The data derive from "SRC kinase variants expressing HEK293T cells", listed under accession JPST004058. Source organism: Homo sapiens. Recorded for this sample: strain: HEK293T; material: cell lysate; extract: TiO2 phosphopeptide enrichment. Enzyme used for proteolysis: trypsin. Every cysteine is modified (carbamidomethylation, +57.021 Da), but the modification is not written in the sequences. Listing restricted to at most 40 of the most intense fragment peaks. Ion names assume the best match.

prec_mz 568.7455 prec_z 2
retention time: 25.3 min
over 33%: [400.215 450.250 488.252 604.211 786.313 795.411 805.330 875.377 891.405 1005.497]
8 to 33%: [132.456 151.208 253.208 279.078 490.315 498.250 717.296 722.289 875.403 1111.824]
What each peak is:
  604.211 y4+
  717.296 y5+
  786.313 y6-H2O+
  875.377 y7+
Proposed peptides:
* FNASIAY(+79.97)DR, highly likely, 90%
Modifications: phosphorylation on Y7
Elemental formula: C47H70N13O18P
Monoisotopic mass: 1135.4699 Da
Precursor mass error: +5.7 ppm
Intensity explained: 27%
Bonds covered: 3 of 8
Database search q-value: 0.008
Protein: Argininosuccinate lyase (ASL, P04424)